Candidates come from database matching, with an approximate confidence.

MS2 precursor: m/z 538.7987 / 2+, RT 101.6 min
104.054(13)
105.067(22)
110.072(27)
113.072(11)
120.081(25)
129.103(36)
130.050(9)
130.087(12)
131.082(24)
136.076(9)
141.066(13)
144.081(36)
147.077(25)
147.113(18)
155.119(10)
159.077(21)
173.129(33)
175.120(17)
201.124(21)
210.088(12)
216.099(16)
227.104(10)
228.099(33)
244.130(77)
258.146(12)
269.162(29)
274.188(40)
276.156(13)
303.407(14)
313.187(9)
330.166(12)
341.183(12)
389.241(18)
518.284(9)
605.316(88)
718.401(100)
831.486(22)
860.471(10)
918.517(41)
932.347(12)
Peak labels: y1+ +K at 147.113, y2+ +E at 276.156, y3+ +L at 389.241, y4+ +E at 518.284, y5+ +S at 605.316, y6+ +I at 718.401, y7+ +L at 831.486, y8+ +S at 918.517, b2+ +GT at 159.077, y1-H2O+ at 129.103, y1-NH3+ at 130.087, y2-H2O+ at 258.146, b2-H2O+ at 141.066, b3-H2O+ at 228.099, b4-H2O+ at 341.183, a2+ at 131.082, internal-SL-CO at 173.129, internal-SL at 201.124, internal-ISE at 330.166
Candidate: GTSLISELEK
Conf.: 99%
PTMs: none | Chemical formula: C46H81N11O18 | Theoretical neutral mass: 1075.5761 Da | Intensity explained: 56% | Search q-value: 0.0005 | From protein: RH49330p (Sccpdh2, Q9VG81) | Taxon: Drosophila melanogaster | Order not fixed by the main ion series: G1-T2

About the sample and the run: Biological source: Drosophila melanogaster. The peptides come from proteins digested with trypsin. The fragmentation method was HCD.